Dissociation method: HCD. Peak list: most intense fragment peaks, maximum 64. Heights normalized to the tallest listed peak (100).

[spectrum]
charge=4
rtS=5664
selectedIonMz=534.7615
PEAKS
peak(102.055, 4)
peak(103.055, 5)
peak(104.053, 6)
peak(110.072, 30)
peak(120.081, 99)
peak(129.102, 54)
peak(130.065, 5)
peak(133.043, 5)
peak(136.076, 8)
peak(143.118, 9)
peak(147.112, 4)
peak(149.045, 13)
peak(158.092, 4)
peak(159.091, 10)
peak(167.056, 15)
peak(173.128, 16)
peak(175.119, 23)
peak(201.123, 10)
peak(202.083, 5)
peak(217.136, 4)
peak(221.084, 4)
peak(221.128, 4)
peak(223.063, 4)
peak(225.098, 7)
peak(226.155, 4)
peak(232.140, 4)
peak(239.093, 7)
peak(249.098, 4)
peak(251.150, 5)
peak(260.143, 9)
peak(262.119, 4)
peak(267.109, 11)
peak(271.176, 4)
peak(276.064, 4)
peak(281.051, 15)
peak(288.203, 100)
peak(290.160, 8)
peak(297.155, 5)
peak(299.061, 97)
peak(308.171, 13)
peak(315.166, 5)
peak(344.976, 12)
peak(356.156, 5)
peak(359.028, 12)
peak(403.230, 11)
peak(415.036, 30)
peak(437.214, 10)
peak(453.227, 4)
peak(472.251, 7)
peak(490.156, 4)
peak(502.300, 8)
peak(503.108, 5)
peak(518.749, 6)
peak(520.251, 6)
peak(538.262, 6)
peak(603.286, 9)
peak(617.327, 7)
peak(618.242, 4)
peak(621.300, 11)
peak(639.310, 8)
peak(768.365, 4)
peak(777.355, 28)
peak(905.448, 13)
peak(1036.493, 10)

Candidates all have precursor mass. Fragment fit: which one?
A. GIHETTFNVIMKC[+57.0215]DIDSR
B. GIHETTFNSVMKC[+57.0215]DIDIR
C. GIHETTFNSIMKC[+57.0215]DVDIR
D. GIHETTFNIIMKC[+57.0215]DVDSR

C

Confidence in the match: 0.99
Peak assignments: 288.203 [y2] | 120.081 [Imm-F] | 110.072 [Imm-H] | 777.355 [y6] | 175.119 [y1] | 173.128 [internal SI-CO] | 905.448 [y7] | 308.171 [b3] | 267.109 [internal HE] | 403.230 [y3] | 621.300 [b6-H2O] | 1036.493 [y8] | 437.214 [b4] | 201.123 [internal SI] | 143.118 [a2] | 260.143 [internal MK] | 639.310 [b6] | 502.300 [y4] | 290.160 [b3-H2O] | 617.327 [y5] | 518.749 [y8²⁺] | 104.053 [Imm-M] | 520.251 [b5-H2O] | 538.262 [b5] | 315.166 [internal NSI] | 202.083 [internal NS] | 133.043 [Imm-C(cam)] | 297.155 [internal NSI-H2O] | 251.150 [internal IH] | 102.055 [Imm-E] | 271.176 [y2-NH3] | 453.227 [y7²⁺] | 262.119 [internal FN] | 768.365 [b7-H2O] | 249.098 [internal HE-H2O] | 276.064 [internal C[+57.0215]D] | 490.156 [internal C[+57.0215]DVD] | 158.092 [y1-NH3]